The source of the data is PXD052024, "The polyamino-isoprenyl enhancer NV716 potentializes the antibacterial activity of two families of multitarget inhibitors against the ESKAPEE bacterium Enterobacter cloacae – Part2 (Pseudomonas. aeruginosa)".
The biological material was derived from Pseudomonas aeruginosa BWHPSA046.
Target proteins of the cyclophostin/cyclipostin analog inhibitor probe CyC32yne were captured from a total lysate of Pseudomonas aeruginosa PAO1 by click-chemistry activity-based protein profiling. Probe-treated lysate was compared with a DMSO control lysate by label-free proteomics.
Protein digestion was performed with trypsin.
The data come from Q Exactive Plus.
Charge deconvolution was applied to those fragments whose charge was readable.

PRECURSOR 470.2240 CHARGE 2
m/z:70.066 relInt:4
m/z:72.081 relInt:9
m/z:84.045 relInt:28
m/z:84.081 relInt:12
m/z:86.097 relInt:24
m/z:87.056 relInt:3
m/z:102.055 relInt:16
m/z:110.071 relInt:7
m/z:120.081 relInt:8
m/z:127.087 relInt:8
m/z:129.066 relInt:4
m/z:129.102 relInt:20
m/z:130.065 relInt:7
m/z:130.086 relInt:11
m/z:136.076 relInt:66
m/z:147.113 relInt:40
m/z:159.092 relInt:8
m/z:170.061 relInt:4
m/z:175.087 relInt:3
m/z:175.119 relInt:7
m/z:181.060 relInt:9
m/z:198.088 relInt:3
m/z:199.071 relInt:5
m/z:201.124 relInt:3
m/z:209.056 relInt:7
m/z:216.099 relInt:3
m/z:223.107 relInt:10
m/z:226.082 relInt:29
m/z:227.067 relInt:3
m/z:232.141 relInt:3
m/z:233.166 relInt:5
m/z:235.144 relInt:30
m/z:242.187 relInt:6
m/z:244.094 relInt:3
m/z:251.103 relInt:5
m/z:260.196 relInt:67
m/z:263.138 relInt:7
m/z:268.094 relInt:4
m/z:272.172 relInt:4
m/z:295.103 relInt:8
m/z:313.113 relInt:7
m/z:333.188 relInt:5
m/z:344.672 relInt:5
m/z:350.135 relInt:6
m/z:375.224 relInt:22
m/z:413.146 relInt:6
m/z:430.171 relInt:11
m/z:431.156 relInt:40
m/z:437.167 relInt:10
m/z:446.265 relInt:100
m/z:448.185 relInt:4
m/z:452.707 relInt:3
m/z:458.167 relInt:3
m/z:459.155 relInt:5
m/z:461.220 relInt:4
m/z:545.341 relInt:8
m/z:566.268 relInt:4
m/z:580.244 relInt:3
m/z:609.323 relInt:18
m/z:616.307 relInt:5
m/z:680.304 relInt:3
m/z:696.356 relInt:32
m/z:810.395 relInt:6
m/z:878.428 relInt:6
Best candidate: ENSYADIK
Confidence: confident, 99%
Next best: -
Elemental formula: C40H62N10O16 | Theoretical neutral mass: 938.4345 Da | Precursor mass error: -1.1 ppm | Backbone bonds with an ion: 7 of 7 | Taxon: Pseudomonas aeruginosa | Order not shown by the fragments: none
Peak labels: 147.113 y1 | 260.196 y2 | 375.224 y3 | 446.265 y4 | 609.323 y5 | 696.356 y6 | 810.395 y7 | 244.094 b2 | 129.102 y1-H2O | 130.086 y1-NH3 | 242.187 y2-H2O | 226.082 b2-H2O | 227.067 b2-NH3 | 313.113 b3-H2O | 102.055 a1 | 216.099 a2 | 461.220 parent-H2O^2+ | 223.107 internal SY-CO | 251.103 internal SY | 350.135 internal YAD | 437.167 internal SYAD | 84.045 Imm-E-H2O | 84.081 Imm-K-NH3 | 86.097 Imm-L/I | 87.056 Imm-N | 136.076 Imm-Y